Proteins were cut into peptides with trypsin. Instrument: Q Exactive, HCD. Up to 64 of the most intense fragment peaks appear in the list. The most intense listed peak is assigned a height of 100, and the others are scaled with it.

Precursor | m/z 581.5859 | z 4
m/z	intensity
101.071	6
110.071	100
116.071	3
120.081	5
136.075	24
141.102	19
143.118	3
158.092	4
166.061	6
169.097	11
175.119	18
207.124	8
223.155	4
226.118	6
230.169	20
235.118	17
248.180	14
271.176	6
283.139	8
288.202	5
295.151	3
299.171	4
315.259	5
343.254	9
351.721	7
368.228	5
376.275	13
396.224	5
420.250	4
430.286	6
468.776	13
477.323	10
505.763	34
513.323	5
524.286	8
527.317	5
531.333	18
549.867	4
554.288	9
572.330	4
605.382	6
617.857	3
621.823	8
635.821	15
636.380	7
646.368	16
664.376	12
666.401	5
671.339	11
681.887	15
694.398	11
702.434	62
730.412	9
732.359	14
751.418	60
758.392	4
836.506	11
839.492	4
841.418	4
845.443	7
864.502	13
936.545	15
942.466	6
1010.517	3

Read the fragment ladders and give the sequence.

Precursor at m/z 581.5859 and 4+, hence neutral mass 2322.314 Da.

y-ion ladder, read starting at the C-terminus, from H2O plus a proton (19.018):
y1 376.275: +357.257 = K(+229.16)
y2 477.323: +101.048 = T
y3 605.382: +128.059 = Q
y4 702.434: +97.052 = P
y5 839.492: +137.058 = H
y6 936.545: +97.053 = P
The last y ion falls 1386.78 short of MH+, which corresponds to unidentified residues

b series, N-terminal end first, starting from the mass of a proton (1.007):
b1 343.254: +342.247 = L/I with the terminal +229.16
b2 430.286: +87.032 = S
b3 531.333: +101.047 = T
b4 694.398: +163.065 = Y
b5 751.418: +57.020 = G
b6 864.502: +113.084 = L/I

Joining the ladders at b 864.502 and y 936.545: 523.28 = unidentified residues

So far the sequence reads (tmt)-LSTYGL[523.28]PHPQTK(tmt), with masses in place of the unread parts. Mass does not tell L from I, so L stands for either.

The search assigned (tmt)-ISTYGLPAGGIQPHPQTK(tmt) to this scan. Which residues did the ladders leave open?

The gap of 523.28 is PAGGIQ, calculated 523.275.
The whole peptide comes to 2322.310 Da, against 2322.314 measured.

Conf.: almost certain, 99%
Peaks accounted for:
110.07  H immonium
702.43  y4
751.42  b5
136.08  Y immonium
230.17  cleaved tag
141.10  internal PA-CO
531.33  b3
235.12  internal PH
646.37  y10 2+
681.89  y11 2+
936.55  y6
864.50  b6
468.78  y6 2+
376.28  y1
836.51  a6
169.10  internal PA
694.40  b4
477.32  y2
343.25  b1
730.41  y12 2+
283.14  internal PAGG
524.29  internal PAGGIQ
207.12  internal PH-CO
351.72  y4 2+
226.12  internal QP
101.07  Q immonium
605.38  y3
430.29  b2
666.40  a4
315.26  a1
396.22  internal GIQP
513.32  b3-H2O
420.25  y5 2+
299.17  internal GIQ
839.49  y5
617.86  y9 2+